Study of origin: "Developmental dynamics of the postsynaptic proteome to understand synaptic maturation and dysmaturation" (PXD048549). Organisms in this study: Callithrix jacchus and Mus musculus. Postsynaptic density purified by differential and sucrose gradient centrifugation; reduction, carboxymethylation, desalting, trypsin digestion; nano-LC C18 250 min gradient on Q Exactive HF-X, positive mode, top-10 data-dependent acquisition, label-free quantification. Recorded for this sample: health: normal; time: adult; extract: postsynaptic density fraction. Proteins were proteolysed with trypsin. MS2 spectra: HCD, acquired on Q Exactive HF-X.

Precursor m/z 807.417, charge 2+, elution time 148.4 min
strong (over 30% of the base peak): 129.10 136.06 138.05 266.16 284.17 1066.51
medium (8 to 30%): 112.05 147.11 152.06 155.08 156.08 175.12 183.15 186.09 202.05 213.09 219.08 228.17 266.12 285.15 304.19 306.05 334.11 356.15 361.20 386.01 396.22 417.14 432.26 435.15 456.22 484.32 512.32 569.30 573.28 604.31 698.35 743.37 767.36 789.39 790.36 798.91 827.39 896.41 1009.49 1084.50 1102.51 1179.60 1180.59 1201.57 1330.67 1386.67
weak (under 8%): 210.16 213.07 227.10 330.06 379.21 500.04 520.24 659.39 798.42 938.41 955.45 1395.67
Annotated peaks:
mz,ion
147.11,y_1
284.17,y_2
456.22,y_4
569.30,y_5
698.35,y_6
827.39,y_7
955.45,y_8
1102.51,y_9
1201.57,y_10
1386.67,y_12
743.37,y_13++
228.17,b_2
512.32,b_5
659.39,b_6
1330.67,b_12
129.10,y_1-H2O
266.16,y_2-H2O
938.41,y_8-NH3
1084.50,y_9-H2O
210.16,b_2-H2O
396.22,b_4-NH3
484.32,a_5
798.42,precursor-H2O++
798.91,precursor-NH3++
Possible identities:
1. KVGQVFQEELGN[Deamidated]HK - 0.99
Chemical formula: C71H112N20O23 | Bonds covered: 11 of 13 | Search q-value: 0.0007 | Observed mass: 1612.819 Da | Residues whose order the peaks leave open: G3-Q4, G11-N12